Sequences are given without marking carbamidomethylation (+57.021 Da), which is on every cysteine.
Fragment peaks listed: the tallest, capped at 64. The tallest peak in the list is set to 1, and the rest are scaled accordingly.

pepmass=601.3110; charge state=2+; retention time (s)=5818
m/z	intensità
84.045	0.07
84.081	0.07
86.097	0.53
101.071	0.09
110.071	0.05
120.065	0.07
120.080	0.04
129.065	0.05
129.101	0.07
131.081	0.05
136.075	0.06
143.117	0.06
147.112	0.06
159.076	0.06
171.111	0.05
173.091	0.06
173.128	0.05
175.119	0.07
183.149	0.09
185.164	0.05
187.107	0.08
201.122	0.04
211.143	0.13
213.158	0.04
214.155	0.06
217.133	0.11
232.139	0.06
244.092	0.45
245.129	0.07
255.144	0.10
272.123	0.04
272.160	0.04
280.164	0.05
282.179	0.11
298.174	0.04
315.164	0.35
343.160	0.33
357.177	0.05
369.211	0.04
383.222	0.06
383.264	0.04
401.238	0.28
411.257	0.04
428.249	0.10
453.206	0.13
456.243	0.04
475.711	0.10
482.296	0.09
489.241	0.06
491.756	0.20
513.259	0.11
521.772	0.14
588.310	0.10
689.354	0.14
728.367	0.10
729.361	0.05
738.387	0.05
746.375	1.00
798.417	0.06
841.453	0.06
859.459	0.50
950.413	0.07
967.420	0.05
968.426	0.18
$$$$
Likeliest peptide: AGDVIGTVQEGR
Confidence in the match: 99%
Chemical formula: C49H84N16O19; Intensity explained: 61%; Bond coverage: 9 of 11; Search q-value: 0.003; Observed mass: 1200.607 Da; Peptide ends: one end was not made by the enzyme; Order taken from the database: A1-G2, Q9-E10
Matched peaks:
mz,ion
84.05,immonium E-H2O
86.10,immonium L/I
101.07,a(2)
129.07,b(2)
131.08,GT-CO internal
143.12,IG-CO internal
159.08,GT internal
171.11,IG internal
173.13,TV-CO internal
175.12,y(1)
185.16,VI-CO internal
201.12,TV internal
213.16,VI internal
232.14,y(2)
244.09,b(3)
272.12,GDV internal
272.16,IGT internal
315.16,a(4)
343.16,b(4)
357.18,VQE internal
428.25,a(5)
456.24,b(5)
489.24,y(4)
513.26,b(6)
588.31,y(5)
689.35,y(6)
728.37,y(7)-H2O
746.38,y(7)
859.46,y(8)

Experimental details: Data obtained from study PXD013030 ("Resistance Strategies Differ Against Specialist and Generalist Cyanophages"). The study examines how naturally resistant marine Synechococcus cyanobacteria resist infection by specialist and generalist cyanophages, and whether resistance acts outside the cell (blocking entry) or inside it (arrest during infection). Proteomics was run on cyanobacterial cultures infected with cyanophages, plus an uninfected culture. Experimental condition: organism: Synechococcus; treatment: cyanophage infection. Proteolysis was carried out with trypsin. Tandem mass spectra were obtained on Q Exactive by means of HCD fragmentation.